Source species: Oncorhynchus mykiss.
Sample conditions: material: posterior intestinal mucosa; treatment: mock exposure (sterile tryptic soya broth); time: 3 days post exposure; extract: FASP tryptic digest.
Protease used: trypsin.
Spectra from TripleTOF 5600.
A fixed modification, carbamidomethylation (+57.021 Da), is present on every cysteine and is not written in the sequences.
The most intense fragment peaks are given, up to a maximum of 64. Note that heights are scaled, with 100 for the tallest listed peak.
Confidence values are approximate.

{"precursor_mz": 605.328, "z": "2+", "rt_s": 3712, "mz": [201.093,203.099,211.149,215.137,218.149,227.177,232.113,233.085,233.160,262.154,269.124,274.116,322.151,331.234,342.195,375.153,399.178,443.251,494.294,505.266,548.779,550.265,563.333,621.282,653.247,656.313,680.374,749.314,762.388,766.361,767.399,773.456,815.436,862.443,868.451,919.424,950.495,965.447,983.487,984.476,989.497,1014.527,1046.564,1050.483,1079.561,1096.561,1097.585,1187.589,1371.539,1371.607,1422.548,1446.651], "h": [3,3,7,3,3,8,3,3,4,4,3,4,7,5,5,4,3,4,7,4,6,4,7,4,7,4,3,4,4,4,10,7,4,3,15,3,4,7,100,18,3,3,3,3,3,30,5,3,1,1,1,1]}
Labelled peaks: 218.149 -> y2 +AK | 331.234 -> y3 +L | 494.294 -> y4 +Y | 680.374 -> y5 +W | 767.399 -> y6 +S | 868.451 -> y7 +T | 983.487 -> y8 +D | 1096.561 -> y9 +L | 548.779 -> y9 2+ | 227.177 -> b2 +IL | 342.195 -> b3 +D | 443.251 -> b4 +T | 1079.561 -> y9-NH3 | 274.116 -> int(SW) | 550.265 -> int(SWYL)
Best candidate: ILDTSWYLAK - confident, 99%
PTMs: none; Formula: C58H88N12O16; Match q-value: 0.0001